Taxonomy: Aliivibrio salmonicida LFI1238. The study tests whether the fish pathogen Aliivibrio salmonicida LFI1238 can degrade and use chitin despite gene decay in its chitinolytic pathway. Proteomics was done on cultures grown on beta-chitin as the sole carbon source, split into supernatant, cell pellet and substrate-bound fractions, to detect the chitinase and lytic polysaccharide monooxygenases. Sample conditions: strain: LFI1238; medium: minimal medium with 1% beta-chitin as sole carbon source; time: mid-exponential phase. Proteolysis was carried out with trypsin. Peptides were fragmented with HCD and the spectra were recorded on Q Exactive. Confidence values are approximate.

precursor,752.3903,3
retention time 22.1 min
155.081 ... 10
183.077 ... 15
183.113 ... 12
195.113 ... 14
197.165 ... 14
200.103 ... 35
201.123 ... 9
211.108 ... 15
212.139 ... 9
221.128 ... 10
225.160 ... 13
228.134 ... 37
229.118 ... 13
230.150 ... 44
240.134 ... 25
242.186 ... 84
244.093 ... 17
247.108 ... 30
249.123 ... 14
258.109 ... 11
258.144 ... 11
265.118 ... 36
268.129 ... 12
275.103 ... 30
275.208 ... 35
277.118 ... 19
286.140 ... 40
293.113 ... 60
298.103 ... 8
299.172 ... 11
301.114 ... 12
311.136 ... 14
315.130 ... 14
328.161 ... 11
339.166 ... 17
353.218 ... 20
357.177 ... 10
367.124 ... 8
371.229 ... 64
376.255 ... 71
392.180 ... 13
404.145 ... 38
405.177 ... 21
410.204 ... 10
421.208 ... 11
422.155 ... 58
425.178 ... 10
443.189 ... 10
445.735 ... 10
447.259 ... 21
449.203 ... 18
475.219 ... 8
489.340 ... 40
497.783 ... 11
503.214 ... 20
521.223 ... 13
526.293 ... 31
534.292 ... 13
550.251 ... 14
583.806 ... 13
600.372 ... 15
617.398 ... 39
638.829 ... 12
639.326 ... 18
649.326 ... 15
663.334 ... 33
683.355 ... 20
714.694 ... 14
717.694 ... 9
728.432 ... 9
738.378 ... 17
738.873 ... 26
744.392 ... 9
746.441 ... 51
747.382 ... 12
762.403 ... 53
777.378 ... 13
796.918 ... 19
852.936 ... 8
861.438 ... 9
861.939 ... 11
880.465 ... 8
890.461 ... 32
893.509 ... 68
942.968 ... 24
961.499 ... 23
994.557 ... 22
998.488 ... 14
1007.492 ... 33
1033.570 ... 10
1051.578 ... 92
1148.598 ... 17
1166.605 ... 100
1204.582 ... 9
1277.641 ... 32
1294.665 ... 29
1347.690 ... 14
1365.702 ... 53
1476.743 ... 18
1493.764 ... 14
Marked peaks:
y10 1166.605
y9 1051.578
b2 242.186
y3 376.255
y7 893.509
b3 371.229
internal-EY 293.113
internal-EYE 422.155
b6 762.403
y12 1365.702
y6 746.441
internal-TK 230.150
y4 489.340
y5 617.398
internal-EYE-H2O 404.145
internal-VQ 228.134
internal-EY-CO 265.118
y2 275.208
internal-QA 200.103
y17^2 1007.492
b5 663.334
y11-NH3 1277.641
b7 890.461
y9^2 526.293
internal-EY-H2O 275.103
y11 1294.665
y13-NH3^2 738.873
internal-KE-H2O 240.134
y16^2 942.968
b8 961.499
y8 994.557
internal-FEQ 405.177
y7^2 447.259
y12^2 683.355
b3-H2O 353.218
internal-FE 277.118
y14^2 796.918
y13-NH3 1476.743
y11-NH3^2 639.326
y10-H2O 1148.598
internal-QD 244.093
internal-EVQ-H2O 339.166
y13-H2O^2 738.378
y5-NH3 600.372
internal-EV-H2O 211.108
y18^3 714.694
internal-TF 249.123
internal-KEYE 550.251
internal-AQD 315.130
y12-H2O 1347.690
y17-H2O^2 998.488
y13 1493.764
internal-EYEV 521.223
b2-NH3 225.160
b4 534.292
internal-EV 229.118
y10^2 583.806
internal-YEV 392.180
internal-QDG 301.114
y11-H2O^2 638.829
y13^2 747.382
internal-QAQ 328.161
internal-VQA 299.172
internal-KEY 421.208
y8^2 497.783
internal-KE 258.144
y15^2 M+1 861.939
internal-EQ 258.109
internal-EVQ 357.177
y9-H2O 1033.570
internal-TF-CO 221.128
b7^2 445.735
internal-QAQD 443.189
y6-H2O 728.432
y15^2 861.438
internal-TK-H2O 212.139
internal-EV-CO 201.123
b10 1204.582
b6-H2O 744.392
First choice: LKEYEVQAQDGTFEQITKK - near certain
Mods: none
Molecular formula: C100H159N25O34
Calculated mass: 2254.1481 Da
Mass error: +0.4 ppm
Cleavages seen: 17 of 18
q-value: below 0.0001
Source protein: Small ribosomal subunit protein uS2 (rpsB, B6EK57)
Position in protein: 114-132
Protein's organism: Aliivibrio salmonicida
Observed mass: 2254.149 Da
Order not fixed by the main ion series: none